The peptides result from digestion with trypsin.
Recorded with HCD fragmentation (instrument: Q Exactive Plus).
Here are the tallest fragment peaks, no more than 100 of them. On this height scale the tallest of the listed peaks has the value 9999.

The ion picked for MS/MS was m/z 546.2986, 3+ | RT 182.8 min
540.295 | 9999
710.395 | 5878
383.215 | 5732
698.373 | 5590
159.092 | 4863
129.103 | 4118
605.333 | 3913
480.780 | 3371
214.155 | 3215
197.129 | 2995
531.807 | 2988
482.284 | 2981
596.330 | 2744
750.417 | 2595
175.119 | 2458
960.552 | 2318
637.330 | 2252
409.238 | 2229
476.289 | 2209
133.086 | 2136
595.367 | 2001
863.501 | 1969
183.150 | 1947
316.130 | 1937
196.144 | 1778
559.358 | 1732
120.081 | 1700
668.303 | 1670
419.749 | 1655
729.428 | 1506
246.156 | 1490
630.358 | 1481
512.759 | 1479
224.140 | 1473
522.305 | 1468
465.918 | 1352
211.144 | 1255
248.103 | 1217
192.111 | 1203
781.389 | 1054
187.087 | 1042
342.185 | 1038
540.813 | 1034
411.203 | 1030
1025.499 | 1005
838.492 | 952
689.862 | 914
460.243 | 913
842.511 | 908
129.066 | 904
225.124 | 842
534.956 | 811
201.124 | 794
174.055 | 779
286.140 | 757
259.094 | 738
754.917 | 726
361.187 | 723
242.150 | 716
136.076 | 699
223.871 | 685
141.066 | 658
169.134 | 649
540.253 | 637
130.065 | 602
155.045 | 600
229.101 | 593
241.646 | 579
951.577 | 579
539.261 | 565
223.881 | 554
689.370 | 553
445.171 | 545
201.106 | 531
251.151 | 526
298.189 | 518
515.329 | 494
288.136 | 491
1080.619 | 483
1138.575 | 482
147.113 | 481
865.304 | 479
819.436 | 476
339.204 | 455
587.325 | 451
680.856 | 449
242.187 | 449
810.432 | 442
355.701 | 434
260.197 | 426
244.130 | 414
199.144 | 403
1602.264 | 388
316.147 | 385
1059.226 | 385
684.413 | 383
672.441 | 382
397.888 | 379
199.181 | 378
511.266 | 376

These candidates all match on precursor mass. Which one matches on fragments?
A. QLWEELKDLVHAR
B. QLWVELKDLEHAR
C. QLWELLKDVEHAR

Chosen: A (QLWEELKDLVHAR).

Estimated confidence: 99%
Fragment ions: 159.092 = imm. W, 175.119 = y1, 192.111 = y3 2+, 214.155 = a2, 224.140 = b2-H2O, 225.124 = b2-NH3, 241.646 = y4 2+, 242.150 = b2, 242.187 = internal-LK, 244.130 = internal-KD, 246.156 = y2, 259.094 = internal-EE, 288.136 = internal-WE-CO, 298.189 = y5 2+, 316.130 = internal-WE, 355.701 = y6 2+, 383.215 = y3, 411.203 = b3-NH3, 419.749 = y7 2+, 445.171 = internal-WEE, 465.918 = y11 3+, 476.289 = y8 2+, 482.284 = y4, 512.759 = b8-H2O 2+, 531.807 = y9-H2O 2+, 539.261 = b4-H2O, 540.295 = prec-H2O 3+, 540.813 = y9 2+, 595.367 = y5, 596.330 = y10-H2O 2+, 605.333 = y10 2+, 668.303 = b5-H2O, 689.370 = y11-H2O 2+, 689.862 = y11-NH3 2+, 698.373 = y11 2+, 710.395 = y6, 754.917 = y12 2+, 781.389 = b6-H2O, 838.492 = y7, 951.577 = y8, 1025.499 = b8-NH3, 1080.619 = y9, 1138.575 = b9-NH3
Probable co-eluting peptide: MPLIDFSIR (2+, m/z 546.30): 229.101 = b2, 342.185 = b3, 522.305 = y4, 637.330 = y5, 750.417 = y6, 863.501 = y7, 960.552 = y8